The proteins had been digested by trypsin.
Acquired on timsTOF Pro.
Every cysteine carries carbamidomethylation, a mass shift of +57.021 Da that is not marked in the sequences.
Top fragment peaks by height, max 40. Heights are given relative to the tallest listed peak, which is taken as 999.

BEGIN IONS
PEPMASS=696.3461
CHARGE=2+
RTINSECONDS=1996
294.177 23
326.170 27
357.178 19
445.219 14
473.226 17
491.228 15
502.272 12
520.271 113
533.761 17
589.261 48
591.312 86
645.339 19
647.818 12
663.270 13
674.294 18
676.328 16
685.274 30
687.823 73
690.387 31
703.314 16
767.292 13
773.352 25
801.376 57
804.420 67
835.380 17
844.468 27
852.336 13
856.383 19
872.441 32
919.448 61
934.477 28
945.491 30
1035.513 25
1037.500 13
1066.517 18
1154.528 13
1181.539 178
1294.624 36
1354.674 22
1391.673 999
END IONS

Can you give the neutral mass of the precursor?
By the relation M = (m/z − 1.00728) × 2, M is 1390.678 Da.

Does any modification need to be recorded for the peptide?
None.

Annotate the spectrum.
mz,ion
294.177,y2
520.271,y4
591.312,y5
690.387,y6
804.420,y7
919.448,y8
1066.517,y9
533.761,y9(2+)
1181.539,y10
1294.624,y11
647.818,y11(2+)
326.170,b3
801.376,b7
685.274,b6-17
687.823,prec-17(2+)
1391.673,prec

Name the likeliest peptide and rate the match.
PLDFDNVAPEFK
Certainty: very high
Alternative assignments: none close